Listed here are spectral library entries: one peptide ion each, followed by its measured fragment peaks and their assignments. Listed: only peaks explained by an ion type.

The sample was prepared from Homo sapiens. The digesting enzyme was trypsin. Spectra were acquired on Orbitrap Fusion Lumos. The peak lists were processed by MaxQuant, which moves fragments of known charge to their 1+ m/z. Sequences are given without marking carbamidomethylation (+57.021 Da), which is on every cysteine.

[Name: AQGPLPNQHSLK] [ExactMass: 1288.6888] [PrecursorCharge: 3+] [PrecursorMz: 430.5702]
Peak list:
110.071/44% "immonium H"
129.102/52% "y1-H2O"
130.086/39% "y1-NH3"
147.113/49% "y1"
183.077/34% "b2-NH3"
200.104/28% "b2"
260.197/20% "y2"
283.141/9% "internal QGP"
340.161/18% "internal PNQ"
347.230/10% "y3"
412.223/54% "y7(2+)"
484.289/16% "y4"
564.258/17% "internal PNQHS"
677.337/19% "internal PNQHSL"
726.393/29% "y6"
806.424/15% "b8"
823.444/100% "y7"
$$$$
Conf.: 99%